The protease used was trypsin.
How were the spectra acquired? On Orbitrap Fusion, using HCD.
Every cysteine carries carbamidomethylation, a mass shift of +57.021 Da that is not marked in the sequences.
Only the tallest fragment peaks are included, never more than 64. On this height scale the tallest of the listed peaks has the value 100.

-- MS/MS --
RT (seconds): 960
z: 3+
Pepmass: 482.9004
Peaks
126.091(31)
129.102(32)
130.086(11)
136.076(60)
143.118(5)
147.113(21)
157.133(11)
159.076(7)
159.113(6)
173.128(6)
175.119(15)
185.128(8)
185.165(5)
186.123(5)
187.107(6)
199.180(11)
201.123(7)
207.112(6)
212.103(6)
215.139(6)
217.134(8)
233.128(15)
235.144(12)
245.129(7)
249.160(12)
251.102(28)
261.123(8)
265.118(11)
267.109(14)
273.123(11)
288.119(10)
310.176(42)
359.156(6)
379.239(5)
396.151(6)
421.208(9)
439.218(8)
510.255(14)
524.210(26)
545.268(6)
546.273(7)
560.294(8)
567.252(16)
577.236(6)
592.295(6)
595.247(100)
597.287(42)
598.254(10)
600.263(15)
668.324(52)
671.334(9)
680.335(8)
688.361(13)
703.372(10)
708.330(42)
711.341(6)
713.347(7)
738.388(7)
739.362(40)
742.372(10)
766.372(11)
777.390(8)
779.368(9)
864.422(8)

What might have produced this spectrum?
HEEAGALAASAEYK
Confidence: confident, 99%

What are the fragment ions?
- y1-18, 129.10
- y1-17, 130.09
- Imm-Y, 136.08
- y1, 147.11
- internal-AL-28, 157.13
- internal-AS, 159.08
- internal-AL, 185.13
- b2, 267.11
- internal-SAE, 288.12
- y2, 310.18
- internal-ASAE, 359.16
- b3, 396.15
- y3-18, 421.21
- y3, 439.22
- y4, 510.26
- b5, 524.21
- a6, 567.25
- b6-18, 577.24
- b6, 595.25
- y5, 597.29
- y6, 668.32
- a7, 680.34
- b7, 708.33
- y7, 739.36
- b8, 779.37

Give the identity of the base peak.
Identity of m/z 595.247: b6 - the first 6 residues (HEEAGA), charge 1+.

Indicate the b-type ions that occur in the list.
b2, b3, b5, b6, b7 and b8.